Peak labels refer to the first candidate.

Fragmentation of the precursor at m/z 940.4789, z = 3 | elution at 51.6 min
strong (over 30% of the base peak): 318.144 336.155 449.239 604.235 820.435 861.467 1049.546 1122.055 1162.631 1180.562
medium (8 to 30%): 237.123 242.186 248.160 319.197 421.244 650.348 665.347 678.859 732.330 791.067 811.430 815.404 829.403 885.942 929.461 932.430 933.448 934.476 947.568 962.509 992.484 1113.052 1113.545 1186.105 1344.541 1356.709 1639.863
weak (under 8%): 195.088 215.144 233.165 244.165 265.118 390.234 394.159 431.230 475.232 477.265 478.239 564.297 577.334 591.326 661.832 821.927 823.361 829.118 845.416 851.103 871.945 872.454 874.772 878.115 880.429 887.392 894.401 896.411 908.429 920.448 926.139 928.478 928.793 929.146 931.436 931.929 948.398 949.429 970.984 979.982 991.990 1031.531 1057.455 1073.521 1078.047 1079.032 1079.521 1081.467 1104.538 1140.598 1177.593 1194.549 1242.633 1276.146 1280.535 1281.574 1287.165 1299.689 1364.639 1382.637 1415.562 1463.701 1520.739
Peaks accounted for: y2 +TK (248.160), y3 +A (319.197), y4 +A (390.234), y5 +S (477.265), y6 +S (564.297), y7 +T (665.347), y9 +PV (861.467), y10 +T (962.509), y11 +S (1049.546), y12 +L (1162.631), y13 +H (1299.689), y13(2+) (650.348), y14 +G (1356.709), y14(2+) (678.859), y17 +PSV (1639.863), y17(2+) (820.435), y20(2+) +NND (991.990), y21(2+) +Y (1073.521), y22(2+) +P (1122.055), y23(2+) +K (1186.105), y24(2+) +I (1242.633), b3 +TSF (336.155), b4 +I (449.239), b5 +K (577.334), b10 (1180.562), b12 +PS (1364.639), b14 +VG (1520.739), b15(2+) +H (829.403), b16(2+) +L (885.942), b17(2+) +S (929.461), b18(2+) +T (979.982), b20(2+) +PV (1078.047), y11-H2O (1031.531), y17-H2O(2+) (811.430), y22-H2O(2+) (1113.052), y22-NH3(2+) (1113.545), y23-NH3(2+) (1177.593), b3-H2O (318.144), b17-H2O(2+) (920.448), b18-H2O(2+) (970.984), a4 (421.244), p-H2O(3+) (934.476), int. GH (195.088), int. IK (242.186), int. PSVGH (478.239), int. PSVGHL (591.326), int. PYNND (604.235), y20(2+) 13C (992.484)
Shortlist:
#1 TSFIKPYNNDPSVGHLSTPVTSSAATK (near certain, 99%)
Mods: none
Error: +0.4 ppm
Intensity explained: 77%
Protein's organism: Ectocarpus siliculosus
Precursor neutral mass: 2818.415 Da
Residues whose order the peaks leave open: T1-F3, N8-D10, P11-S12, P19-V20, T26-K27

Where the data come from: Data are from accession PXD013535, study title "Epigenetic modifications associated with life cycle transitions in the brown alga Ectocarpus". The sample material stems from Ectocarpus siliculosus. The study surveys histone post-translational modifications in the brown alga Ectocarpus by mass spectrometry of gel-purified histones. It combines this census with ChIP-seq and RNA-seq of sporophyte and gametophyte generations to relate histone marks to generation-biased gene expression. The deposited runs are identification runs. Experimental condition: strain: Ec32; material: histones from isolated nuclei; extract: acid-extracted histones, SDS-PAGE gel band, protease digest. The enzyme used for digestion was trypsin. The mass spectrometer used was Q Exactive HF-X, with HCD as the fragmentation method.